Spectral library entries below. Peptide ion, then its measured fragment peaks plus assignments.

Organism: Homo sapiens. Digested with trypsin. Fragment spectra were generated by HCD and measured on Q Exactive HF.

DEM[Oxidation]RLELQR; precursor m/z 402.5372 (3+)
120.081   0.14
129.102   0.50
130.050   0.09
136.076   0.07
139.051   0.05
145.061   0.08
146.081   0.07
147.113   0.06
154.050   0.05
157.061   0.07
157.109   0.05 <y(1)-H2O>
158.092   0.15 <y(1)-NH3>
172.061   0.08
173.056   0.10
175.119   0.71 <y(1)>
176.092   0.06
181.061   0.39
185.056   0.06
187.144   0.09
197.128   0.08
199.071   0.18
201.123   0.10
215.139   0.08
217.082   0.59 <a(2)>
223.119   0.08
225.123   0.06
226.119   0.21
227.103   0.08
240.146   0.05
242.150   0.06
243.133   0.06
244.129   0.10
245.077   0.18 <b(2)>
263.146   0.09
269.125   0.07
272.124   0.06
286.151   0.21 <y(2)-NH3>
288.203   1.00
303.047   0.15
303.178   0.42 <y(2)>
398.241   0.05
399.236   0.09 <y(3)-NH3>
407.746   0.11 <y(6)²⁺>
415.175   0.09
416.262   0.80 <y(3)>
449.268   0.34 <y(7)-CH4SO²⁺>
467.755   0.08
481.266   0.13 <y(7)²⁺>
481.749   0.16
504.783   0.09
513.787   0.14
514.262   0.10
518.780   0.19
527.294   0.34 <y(4)-H2O>
528.259   0.07
532.273   0.61
545.304   0.38 <y(4)>
548.213   0.10 <b(4)>
550.779   0.08
562.358   0.09
593.304   0.05
595.356   0.05
631.342   0.10
658.388   0.19 <y(5)>
Confidence: confident, 99%

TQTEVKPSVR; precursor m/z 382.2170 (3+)
120.081   0.14
129.066   0.02
129.102   1.00
130.050   0.03
130.087   0.05
136.076   0.06
139.087   0.02
140.071   0.04
147.113   0.03
157.061   0.02
158.093   0.03 <y(1)-NH3>
167.081   0.03
168.066   0.02
169.061   0.02
175.119   0.18 <y(1)>
184.108   0.02
185.092   0.06
186.124   0.03
187.108   0.02
187.144   0.02
195.077   0.09
198.124   0.02
201.124   0.04
202.119   0.02 <a(2)>
203.103   0.11
204.135   0.05
212.103   0.03 <b(2)-H2O>
213.087   0.05 <b(2)-NH3>
216.134   0.05
222.656   0.02
226.119   0.03
227.103   0.02
228.171   0.04
229.640   0.03 <y(4)²⁺>
230.114   0.08 <b(2)>
231.098   0.18
239.150   0.02
240.134   0.03
247.107   0.02
257.161   0.05 <y(2)-NH3>
258.145   0.02
265.118   0.02
272.172   0.08
274.188   0.02 <y(2)>
293.688   0.02 <y(5)²⁺>
303.036   0.02
303.057   0.03
313.151   0.02 <b(3)-H2O>
323.135   0.02
324.119   0.02
342.129   0.02
344.192   0.02
361.219   0.07 <y(3)>
398.737   0.02 <y(7)-H2O²⁺>
429.211   0.02
440.262   0.02 <y(4)-H2O>
441.246   0.03 <y(4)-NH3>
458.272   0.70 <y(4)>
472.254   0.02
490.298   0.03
586.368   0.18 <y(5)>
637.367   0.02
685.436   0.13 <y(6)>
814.476   0.03 <y(7)>
Confidence: confident, 99%

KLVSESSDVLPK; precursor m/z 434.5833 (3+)
120.065   0.04
120.081   0.27
123.117   0.08
129.066   0.04
129.102   1.00 <y(1)-H2O>
129.108   0.03
130.050   0.05
130.086   0.12 <y(1)-NH3>
136.076   0.20
143.118   0.16
147.113   0.12 <y(1)>
148.060   0.04
155.081   0.03
156.077   0.05
159.076   0.05
160.043   0.03
171.113   0.07
173.128   0.09
175.087   0.08
175.119   0.06
181.060   0.04
183.113   0.04
183.149   0.12
187.108   0.06
197.129   0.04
199.071   0.06
202.108   0.17
210.950   0.07
211.144   0.06
211.841   0.03
212.947   0.03
213.086   0.03
213.124   0.04
217.081   0.07
225.123   0.03
226.118   0.06
226.155   0.08 <y(2)-H2O>
235.094   0.03
235.108   0.14
235.119   0.04
240.134   0.10
242.186   0.03 <b(2)>
244.130   0.04
244.166   0.41 <y(2)>
245.077   0.03
257.125   0.04
258.145   0.07
263.146   0.10
276.156   0.04
303.042   0.16
323.243   0.03 <b(3)-H2O>
324.228   0.04 <b(3)-NH3>
341.255   0.04 <b(3)>
352.750   0.03
357.249   0.05 <y(3)>
406.661   0.03
410.276   0.06 <b(4)-H2O>
523.797   0.03
557.331   0.03 <b(5)>
571.346   0.04 <y(5)>
585.375   0.05
709.673   0.07
709.949   0.03
754.342   0.04
Confidence: confident, 99%